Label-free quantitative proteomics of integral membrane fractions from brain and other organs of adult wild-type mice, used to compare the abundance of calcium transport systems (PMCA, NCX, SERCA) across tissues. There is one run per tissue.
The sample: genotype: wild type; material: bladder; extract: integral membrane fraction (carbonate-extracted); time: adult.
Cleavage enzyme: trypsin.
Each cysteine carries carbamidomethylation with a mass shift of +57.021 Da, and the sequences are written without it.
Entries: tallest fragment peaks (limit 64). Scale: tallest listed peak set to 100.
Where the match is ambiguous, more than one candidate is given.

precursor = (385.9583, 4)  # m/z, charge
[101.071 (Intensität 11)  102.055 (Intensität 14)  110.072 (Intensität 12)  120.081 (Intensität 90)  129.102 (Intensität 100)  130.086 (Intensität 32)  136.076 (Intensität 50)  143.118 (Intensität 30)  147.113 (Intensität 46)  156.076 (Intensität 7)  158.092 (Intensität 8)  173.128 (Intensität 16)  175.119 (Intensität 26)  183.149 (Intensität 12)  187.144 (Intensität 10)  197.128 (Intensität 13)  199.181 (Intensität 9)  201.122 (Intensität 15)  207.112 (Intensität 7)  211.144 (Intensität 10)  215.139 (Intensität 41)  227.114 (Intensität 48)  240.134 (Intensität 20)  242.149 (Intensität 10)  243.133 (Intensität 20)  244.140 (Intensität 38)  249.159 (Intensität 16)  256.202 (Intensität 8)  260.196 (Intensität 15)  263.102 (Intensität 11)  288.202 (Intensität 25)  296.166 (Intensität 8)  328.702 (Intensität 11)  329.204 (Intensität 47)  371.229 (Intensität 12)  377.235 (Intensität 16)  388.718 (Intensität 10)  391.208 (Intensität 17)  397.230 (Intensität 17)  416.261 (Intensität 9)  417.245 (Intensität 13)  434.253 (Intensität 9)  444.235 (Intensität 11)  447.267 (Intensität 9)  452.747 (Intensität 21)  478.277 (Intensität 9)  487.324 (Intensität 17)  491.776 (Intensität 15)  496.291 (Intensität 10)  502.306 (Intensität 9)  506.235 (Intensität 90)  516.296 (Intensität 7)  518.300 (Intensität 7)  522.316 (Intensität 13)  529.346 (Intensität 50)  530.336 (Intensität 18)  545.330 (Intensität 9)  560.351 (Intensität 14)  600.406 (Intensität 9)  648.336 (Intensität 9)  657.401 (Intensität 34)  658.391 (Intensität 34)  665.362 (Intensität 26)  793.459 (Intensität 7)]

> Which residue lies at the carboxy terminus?
Lysine (K).

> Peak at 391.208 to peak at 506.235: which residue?
The gap equals 115.027 and corresponds to aspartate (D), which has a residue mass of 115.027.

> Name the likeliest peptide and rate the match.
SRFDLEKYNQLK 99%

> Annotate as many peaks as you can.
101.071 immonium Q, 102.055 immonium E, 120.081 immonium F, 129.102 y1-H2O, 130.086 y1-NH3, 136.076 immonium Y, 147.113 y1, 227.114 b2-NH3, 244.140 b2, 260.196 y2, 371.229 y3-NH3, 388.718 y6-NH3^2, 391.208 b3, 397.230 y6^2, 452.747 y7-H2O^2, 506.235 b4, 518.300 y8^2, 648.336 y5-NH3, 665.362 y5, 793.459 y6

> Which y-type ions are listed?
y1, y2, y5, y6 and y8.

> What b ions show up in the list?
b2, b3 and b4.